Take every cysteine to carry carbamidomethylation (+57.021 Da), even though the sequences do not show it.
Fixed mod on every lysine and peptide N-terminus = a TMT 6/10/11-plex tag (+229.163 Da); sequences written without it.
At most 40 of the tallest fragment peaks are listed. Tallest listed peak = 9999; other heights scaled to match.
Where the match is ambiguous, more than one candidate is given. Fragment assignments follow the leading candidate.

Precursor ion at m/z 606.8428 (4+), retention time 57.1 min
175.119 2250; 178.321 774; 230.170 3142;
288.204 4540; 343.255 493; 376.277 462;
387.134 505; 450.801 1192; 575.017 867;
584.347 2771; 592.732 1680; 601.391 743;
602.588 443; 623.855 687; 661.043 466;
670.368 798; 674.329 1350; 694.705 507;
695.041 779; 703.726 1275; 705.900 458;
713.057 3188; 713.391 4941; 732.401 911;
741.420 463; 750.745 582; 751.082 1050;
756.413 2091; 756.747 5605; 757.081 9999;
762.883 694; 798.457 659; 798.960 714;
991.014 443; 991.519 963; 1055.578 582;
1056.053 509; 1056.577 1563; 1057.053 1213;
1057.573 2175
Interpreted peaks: y1 = 175.119, intact tag = 230.170, y2 = 288.204, b1 = 343.255, int. PCE = 387.134, b4^2+ = 450.801, b8^3+ = 584.347, prec-17^4+ = 602.588, b6^2+ = 623.855, y5 = 674.329, y12^3+ = 694.705, y12^3+ isotope = 695.041, b11^3+ = 713.057, b11^3+ isotope = 713.391, b12^3+ = 750.745, b12^3+ isotope = 751.082, y9^2+ = 762.883
Peptide: LAKEWCFKPCEIR - firm, 99%
Mods: only the fixed ones
Elemental formula: C102[13C]12H181N24[15N]3O26S2
Calculated mass: 2423.3426 Da
Precursor mass error: -0.2 ppm
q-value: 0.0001
From protein: Guanine deaminase (GDA, Q9Y2T3)
Residues: 54-66

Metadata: Source species: Homo sapiens. The study tests whether reduced nicotinamide mononucleotide (NMNH) raises NAD+ and NADH more strongly than NMN and how it affects glycolysis, the TCA cycle and cell growth. Proteomics of human cultured cells treated with NMNH or control used TMT sixplex labelling, so each run holds a mix of conditions, apparently split into HPLC fractions. Recorded for this sample: material: cultured cells. The digest was prepared with trypsin. MS/MS on Orbitrap Fusion Lumos, fragmentation by HCD.